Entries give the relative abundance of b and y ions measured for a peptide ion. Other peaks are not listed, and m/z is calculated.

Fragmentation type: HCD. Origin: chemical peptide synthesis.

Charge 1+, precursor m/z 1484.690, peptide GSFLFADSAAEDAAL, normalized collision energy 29
292.129 81 b3
405.213 85 b4
518.246 18 y5
552.282 76 b5
623.319 77 b6
738.346 82 b7
825.378 63 b8
862.379 23 y9
896.415 98 b9
967.452 100 b10
1080.484 11 y11
1096.495 51 b11
1211.521 44 b12
1282.559 53 b13
1353.596 28 b14

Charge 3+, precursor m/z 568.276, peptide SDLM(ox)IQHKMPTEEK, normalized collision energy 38
147.113 45 y1
203.066 41 b2
203.103 3 y3++
276.155 34 y2
302.153 9 y5++
316.150 26 b3
405.198 12 y3
431.721 3 y7++
463.186 12 b4
500.250 19 y8++
506.246 15 y4
564.279 6 y9++
603.298 100 y5
620.821 14 y10++
694.339 21 y11++
734.339 42 y6
750.881 4 y12++
808.395 4 y13++
862.434 24 y7
999.493 25 y8
1127.551 3 y9
1240.635 5 y10

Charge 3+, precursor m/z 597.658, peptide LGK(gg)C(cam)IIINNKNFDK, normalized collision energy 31
147.113 29 y1
171.113 14 b2
262.140 17 y2
343.686 11 b5++
383.198 8 y6++
409.208 11 y3
413.251 49 b3
440.220 17 y7++
496.762 35 y8++
523.251 32 y4
553.304 20 y9++
573.281 32 b4
651.346 18 y5
686.365 85 b5
689.861 80 y11++
765.389 35 y6
799.449 65 b6
810.930 51 y12++
822.930 7 b13++
839.441 86 y13++
879.432 100 y7
912.534 8 b7
992.516 78 y8
1105.600 33 y9

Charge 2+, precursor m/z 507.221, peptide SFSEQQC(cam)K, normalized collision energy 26
147.113 10 y1
235.108 28 b2
307.143 12 y2
322.140 5 b3
390.171 7 y6++
435.202 5 y3
463.705 8 y7++
563.261 10 y4
692.303 14 y5
779.335 100 y6

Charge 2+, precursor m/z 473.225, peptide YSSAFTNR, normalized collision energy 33
175.119 16 y1
251.103 14 b2
269.143 3 y4++
289.162 5 y2
338.135 1 b3
390.210 25 y3
537.278 46 y4
608.315 30 y5
695.347 100 y6
782.379 74 y7